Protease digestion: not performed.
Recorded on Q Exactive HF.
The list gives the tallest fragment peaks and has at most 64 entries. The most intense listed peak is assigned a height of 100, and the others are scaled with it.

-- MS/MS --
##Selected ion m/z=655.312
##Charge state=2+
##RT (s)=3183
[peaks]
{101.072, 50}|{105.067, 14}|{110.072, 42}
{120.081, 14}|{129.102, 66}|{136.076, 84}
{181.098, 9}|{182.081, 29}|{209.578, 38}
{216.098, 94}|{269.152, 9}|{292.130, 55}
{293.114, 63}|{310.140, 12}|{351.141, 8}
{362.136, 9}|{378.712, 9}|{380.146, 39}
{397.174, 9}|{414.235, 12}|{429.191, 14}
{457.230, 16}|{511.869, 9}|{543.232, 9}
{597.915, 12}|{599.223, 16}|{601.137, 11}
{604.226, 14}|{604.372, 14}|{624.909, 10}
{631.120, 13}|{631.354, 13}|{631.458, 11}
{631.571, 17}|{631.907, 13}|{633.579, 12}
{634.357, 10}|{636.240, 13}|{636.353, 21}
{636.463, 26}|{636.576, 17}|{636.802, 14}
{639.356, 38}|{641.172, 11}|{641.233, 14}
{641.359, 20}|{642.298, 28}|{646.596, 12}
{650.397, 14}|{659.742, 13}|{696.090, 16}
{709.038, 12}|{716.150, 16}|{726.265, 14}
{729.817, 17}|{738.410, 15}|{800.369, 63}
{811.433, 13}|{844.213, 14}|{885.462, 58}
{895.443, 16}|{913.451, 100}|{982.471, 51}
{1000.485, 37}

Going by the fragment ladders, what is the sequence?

Charge 2+ and m/z 655.312 put the neutral mass of the precursor at 1308.609 Da.

Take water plus a proton (19.018) as the start and read the y series from the C-terminus:
y1 182.081: +163.063 = Y
y2 310.140: +128.059 = Q
y3 397.174: +87.034 = S
From the last y ion to the intact peptide (MH+): 912.44 = a stretch that the mass alone does not identify

In the b series, reading runs from the N-terminus and begins at a proton (1.007):
b2 292.130: +291.123 = a gap, perhaps Q + Y
b3 429.191: +137.061 = H
b 543.232: +114.041 = perhaps N, or G + G
b 642.298: +99.066 = V
b 800.369: +158.071 = a gap, perhaps A + S, or G + T
b 913.451: +113.082 = L/I
b 1000.485: +87.034 = S
From the final b ion to the full peptide (MH+, water subtracted): 291.12 = a gap, perhaps Q + Y

Together the steps give <291.123>H<114.041>V<158.071>LSQY, with each open stretch written as its mass. Any L could be I.

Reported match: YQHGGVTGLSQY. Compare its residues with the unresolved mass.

The gap of 291.123 is YQ, calculated 291.122.
The gap of 114.041 is GG, calculated 114.043.
The gap of 158.071 is TG, calculated 158.069.
Its calculated mass is 1308.610 Da, and the precursor gives 1308.609.

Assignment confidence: almost certain
Interpreted peaks: 182.081 y1, 310.140 y2, 397.174 y3, 292.130 b2, 429.191 b3, 543.232 b5, 642.298 b6, 800.369 b8, 913.451 b9, 457.230 b9^2+, 1000.485 b10, 293.114 y2-17, 380.146 y3-17, 895.443 b9-18, 982.471 b10-18, 885.462 a9, 216.098 int. SQ, 101.072 imm(Q), 110.072 imm(H), 136.076 imm(Y)